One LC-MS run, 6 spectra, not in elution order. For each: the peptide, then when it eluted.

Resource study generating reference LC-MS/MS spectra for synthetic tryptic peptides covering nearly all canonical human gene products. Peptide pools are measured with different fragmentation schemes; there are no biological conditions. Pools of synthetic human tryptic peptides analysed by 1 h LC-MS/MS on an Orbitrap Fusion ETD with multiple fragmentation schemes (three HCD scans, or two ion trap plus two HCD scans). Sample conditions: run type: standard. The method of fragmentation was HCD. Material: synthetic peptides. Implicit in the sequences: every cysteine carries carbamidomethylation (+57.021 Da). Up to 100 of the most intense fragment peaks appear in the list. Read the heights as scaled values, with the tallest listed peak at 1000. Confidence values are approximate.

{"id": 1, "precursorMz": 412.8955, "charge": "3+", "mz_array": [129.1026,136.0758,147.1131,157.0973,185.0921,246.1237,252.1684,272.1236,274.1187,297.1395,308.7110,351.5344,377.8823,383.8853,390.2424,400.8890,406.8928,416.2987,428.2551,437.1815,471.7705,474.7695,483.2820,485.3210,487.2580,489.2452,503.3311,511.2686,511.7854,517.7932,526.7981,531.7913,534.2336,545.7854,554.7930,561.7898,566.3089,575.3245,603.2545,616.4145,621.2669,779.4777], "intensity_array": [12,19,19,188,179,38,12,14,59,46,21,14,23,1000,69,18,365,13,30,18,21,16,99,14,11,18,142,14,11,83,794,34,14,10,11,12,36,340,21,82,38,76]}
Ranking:
1. SPSWYLSRIK, 0.99
Assigned peaks: 129.1026 = y1-H2O | 136.0758 = imm(Y) | 147.1131 = y1 | 157.0973 = a2 | 185.0921 = b2 | 246.1237 = int. SW-CO | 252.1684 = y4²⁺ | 272.1236 = b3 | 274.1187 = int. SW | 308.7110 = y5²⁺ | 351.5344 = y8³⁺ | 383.8853 = y9³⁺ | 390.2424 = y6²⁺ | 406.8928 = prec-H2O³⁺ | 416.2987 = y3 | 437.1815 = int. SWY | 474.7695 = y7-NH3²⁺ | 483.2820 = y7²⁺ | 485.3210 = y4-H2O | 489.2452 = b8²⁺ | 503.3311 = y4 | 517.7932 = y8-H2O²⁺ | 526.7981 = y8²⁺ | 534.2336 = int. PSWY | 545.7854 = b9²⁺ | 575.3245 = y9²⁺ | 603.2545 = b5-H2O | 616.4145 = y5 | 621.2669 = b5 | 779.4777 = y6
Recorded at 34.0 min

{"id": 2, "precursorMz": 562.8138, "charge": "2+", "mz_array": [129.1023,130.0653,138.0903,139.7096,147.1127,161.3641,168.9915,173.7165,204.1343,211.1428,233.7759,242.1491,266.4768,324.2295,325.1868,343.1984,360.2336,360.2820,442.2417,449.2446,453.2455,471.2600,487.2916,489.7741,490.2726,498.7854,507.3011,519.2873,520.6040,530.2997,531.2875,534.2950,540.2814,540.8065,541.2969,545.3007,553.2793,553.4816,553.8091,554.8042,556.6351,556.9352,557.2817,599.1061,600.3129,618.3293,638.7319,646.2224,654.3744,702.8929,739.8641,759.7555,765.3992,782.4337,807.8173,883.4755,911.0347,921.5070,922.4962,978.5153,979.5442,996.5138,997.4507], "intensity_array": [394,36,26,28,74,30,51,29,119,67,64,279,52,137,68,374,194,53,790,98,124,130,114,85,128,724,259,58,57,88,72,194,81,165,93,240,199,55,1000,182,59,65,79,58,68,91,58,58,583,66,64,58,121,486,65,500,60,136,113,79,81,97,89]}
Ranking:
1. GALTQFFRGK, 0.99
Assigned peaks: 129.1023 = y1-H2O | 147.1127 = y1 | 204.1343 = y2 | 242.1491 = b3 | 325.1868 = b4-H2O | 343.1984 = b4 | 360.2336 = y3 | 442.2417 = y7²⁺ | 453.2455 = b5-H2O | 471.2600 = b5 | 489.7741 = y8-H2O²⁺ | 490.2726 = y4-NH3 | 498.7854 = y8²⁺ | 507.3011 = y4 | 534.2950 = y9²⁺ | 553.8091 = prec-H2O²⁺ | 600.3129 = b6-H2O | 618.3293 = b6 | 654.3744 = y5 | 765.3992 = b7 | 782.4337 = y6 | 883.4755 = y7 | 921.5070 = b8 | 978.5153 = b9 | 979.5442 = y8-NH3
Recorded at 36.1 min

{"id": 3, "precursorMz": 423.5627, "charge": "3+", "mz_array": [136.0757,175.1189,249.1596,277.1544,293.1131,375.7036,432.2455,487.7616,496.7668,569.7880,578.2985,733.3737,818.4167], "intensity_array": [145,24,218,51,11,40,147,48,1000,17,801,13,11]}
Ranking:
1. LYEIARNAYR, 0.99
Assigned peaks: 136.0757 = imm(Y) | 175.1189 = y1 | 249.1596 = a2 | 277.1544 = b2 | 293.1131 = int. YE | 375.7036 = y6²⁺ | 432.2455 = y7²⁺ | 487.7616 = y8-H2O²⁺ | 496.7668 = y8²⁺ | 569.7880 = y9-NH3²⁺ | 578.2985 = y9²⁺ | 733.3737 = y6-NH3
Recorded at 25.8 min

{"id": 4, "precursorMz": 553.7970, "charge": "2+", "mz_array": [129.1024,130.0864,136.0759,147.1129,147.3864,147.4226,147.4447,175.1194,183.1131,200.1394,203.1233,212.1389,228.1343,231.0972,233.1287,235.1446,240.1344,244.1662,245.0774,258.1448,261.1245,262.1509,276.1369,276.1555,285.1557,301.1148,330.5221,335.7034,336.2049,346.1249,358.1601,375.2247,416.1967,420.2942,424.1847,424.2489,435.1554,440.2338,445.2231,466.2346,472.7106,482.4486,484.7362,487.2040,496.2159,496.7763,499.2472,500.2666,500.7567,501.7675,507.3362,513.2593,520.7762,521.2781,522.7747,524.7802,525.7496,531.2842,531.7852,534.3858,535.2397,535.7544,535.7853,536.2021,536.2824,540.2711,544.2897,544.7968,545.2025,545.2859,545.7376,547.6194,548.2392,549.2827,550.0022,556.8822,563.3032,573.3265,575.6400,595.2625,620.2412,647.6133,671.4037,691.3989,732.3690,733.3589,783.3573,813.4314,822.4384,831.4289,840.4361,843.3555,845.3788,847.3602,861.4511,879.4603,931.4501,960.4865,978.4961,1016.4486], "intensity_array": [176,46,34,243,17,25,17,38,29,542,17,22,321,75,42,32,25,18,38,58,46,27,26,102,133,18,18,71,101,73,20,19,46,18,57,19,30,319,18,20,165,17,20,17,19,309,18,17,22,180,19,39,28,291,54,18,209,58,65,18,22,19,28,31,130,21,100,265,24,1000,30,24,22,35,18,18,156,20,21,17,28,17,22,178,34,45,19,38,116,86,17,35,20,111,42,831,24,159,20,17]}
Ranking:
1. NLGMKSTVEK, 0.99
Assigned peaks: 129.1024 = y1-H2O | 130.0864 = y1-NH3 | 147.1129 = y1 | 200.1394 = a2 | 228.1343 = b2 | 258.1448 = y2-H2O | 276.1555 = y2 | 285.1557 = b3 | 375.2247 = y3 | 416.1967 = b4 | 440.2338 = y8²⁺ | 496.7763 = y9²⁺ | 544.2897 = b5 | 544.7968 = prec-H2O²⁺ | 545.2859 = prec-NH3²⁺ | 563.3032 = y5 | 691.3989 = y6 | 732.3690 = b7 | 813.4314 = b8-H2O | 822.4384 = y7 | 861.4511 = y8-H2O | 879.4603 = y8 | 960.4865 = b9
Recorded at 17.3 min

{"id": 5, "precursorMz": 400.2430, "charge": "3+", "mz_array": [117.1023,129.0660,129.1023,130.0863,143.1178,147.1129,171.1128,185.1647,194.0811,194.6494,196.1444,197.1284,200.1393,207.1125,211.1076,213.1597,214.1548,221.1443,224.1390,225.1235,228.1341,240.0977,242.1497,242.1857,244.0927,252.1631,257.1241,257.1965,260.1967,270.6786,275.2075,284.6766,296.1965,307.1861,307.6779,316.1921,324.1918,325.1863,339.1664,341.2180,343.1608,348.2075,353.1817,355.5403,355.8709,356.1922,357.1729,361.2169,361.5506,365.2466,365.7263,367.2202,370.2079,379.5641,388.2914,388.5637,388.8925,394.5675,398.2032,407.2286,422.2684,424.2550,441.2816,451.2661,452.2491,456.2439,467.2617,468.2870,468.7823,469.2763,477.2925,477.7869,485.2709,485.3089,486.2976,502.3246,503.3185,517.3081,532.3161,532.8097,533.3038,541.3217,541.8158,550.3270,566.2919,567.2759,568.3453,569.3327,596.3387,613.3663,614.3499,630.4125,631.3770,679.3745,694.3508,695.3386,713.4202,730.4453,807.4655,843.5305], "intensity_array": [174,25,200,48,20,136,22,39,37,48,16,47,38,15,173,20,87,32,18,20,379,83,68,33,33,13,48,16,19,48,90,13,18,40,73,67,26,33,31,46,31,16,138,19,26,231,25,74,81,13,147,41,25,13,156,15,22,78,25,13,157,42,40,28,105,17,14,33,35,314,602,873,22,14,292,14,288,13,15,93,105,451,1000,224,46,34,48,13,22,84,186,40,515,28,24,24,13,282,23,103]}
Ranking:
1. VQQLVQDLKK, 0.99
Assigned peaks: 129.1023 = y1-H2O | 130.0863 = y1-NH3 | 147.1129 = y1 | 185.1647 = int. LV-CO | 194.6494 = y3²⁺ | 200.1393 = a2 | 211.1076 = b2-NH3 | 213.1597 = int. LV | 214.1548 = int. QL-CO | 228.1341 = b2 | 242.1497 = int. QL | 242.1857 = int. LK | 244.0927 = int. QD | 252.1631 = y4²⁺ | 257.1241 = int. QQ | 257.1965 = y2-H2O | 275.2075 = y2 | 307.1861 = y5-H2O²⁺ | 307.6779 = y5-NH3²⁺ | 316.1921 = y5²⁺ | 339.1664 = b3-NH3 | 341.2180 = int. QLV | 343.1608 = int. VQD | 356.1922 = b3 | 365.7263 = y6²⁺ | 367.2202 = y9³⁺ | 370.2079 = int. QQL | 388.2914 = y3 | 394.5675 = prec-NH3³⁺ | 422.2684 = y7²⁺ | 441.2816 = a4 | 451.2661 = b4-H2O | 452.2491 = b4-NH3 | 456.2439 = int. LVQD | 469.2763 = b4 | 477.2925 = y8-H2O²⁺ | 477.7869 = y8-NH3²⁺ | 485.2709 = int. QDLK | 485.3089 = y4-H2O | 486.2976 = y8²⁺ | 503.3185 = y4 | 541.3217 = y9-H2O²⁺ | 541.8158 = y9-NH3²⁺ | 550.3270 = y9²⁺ | 568.3453 = b5 | 613.3663 = y5-H2O | 614.3499 = y5-NH3 | 631.3770 = y5 | 679.3745 = b6-NH3 | 713.4202 = y6-NH3 | 730.4453 = y6 | 843.5305 = y7
Recorded at 24.2 min

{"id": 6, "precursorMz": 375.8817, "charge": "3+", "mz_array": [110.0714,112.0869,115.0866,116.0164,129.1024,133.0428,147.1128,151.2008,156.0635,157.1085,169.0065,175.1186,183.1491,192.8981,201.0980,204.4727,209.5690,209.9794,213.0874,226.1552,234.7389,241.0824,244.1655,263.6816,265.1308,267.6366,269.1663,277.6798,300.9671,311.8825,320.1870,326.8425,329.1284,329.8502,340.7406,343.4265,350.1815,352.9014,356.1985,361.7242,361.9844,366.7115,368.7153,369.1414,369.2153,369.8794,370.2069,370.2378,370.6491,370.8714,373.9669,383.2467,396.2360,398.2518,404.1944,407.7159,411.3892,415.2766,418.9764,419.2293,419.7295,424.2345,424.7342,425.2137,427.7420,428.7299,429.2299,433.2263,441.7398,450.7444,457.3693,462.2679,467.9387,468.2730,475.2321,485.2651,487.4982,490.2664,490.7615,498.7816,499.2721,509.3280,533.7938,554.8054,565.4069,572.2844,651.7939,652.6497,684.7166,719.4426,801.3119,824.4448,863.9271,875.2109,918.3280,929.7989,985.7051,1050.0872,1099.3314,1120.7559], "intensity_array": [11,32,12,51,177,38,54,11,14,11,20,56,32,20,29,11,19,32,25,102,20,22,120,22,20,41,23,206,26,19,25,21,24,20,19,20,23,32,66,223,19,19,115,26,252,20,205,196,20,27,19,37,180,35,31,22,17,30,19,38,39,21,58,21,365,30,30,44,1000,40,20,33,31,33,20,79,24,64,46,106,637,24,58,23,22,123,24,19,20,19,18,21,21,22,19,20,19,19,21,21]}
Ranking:
1. RLGARPACPK, 0.99
Assigned peaks: 112.0869 = imm(R-NH3) | 129.1024 = y1-H2O | 133.0428 = imm(C(cam)) | 147.1128 = y1 | 226.1552 = y2-H2O | 244.1655 = y2 | 269.1663 = b5-NH3²⁺ | 277.6798 = b5²⁺ | 329.1284 = int. PAC | 361.7242 = b7²⁺ | 369.8794 = prec-H2O³⁺ | 370.2069 = prec-NH3³⁺ | 396.2360 = int. ARPA | 398.2518 = b4 | 404.1944 = y3 | 428.7299 = y8²⁺ | 429.2299 = y8²⁺ 13C | 433.2263 = b8-NH3²⁺ | 441.7398 = b8²⁺ | 475.2321 = y4 | 485.2651 = y9²⁺ | 490.2664 = b9²⁺ | 572.2844 = y5
Recorded at 11.3 min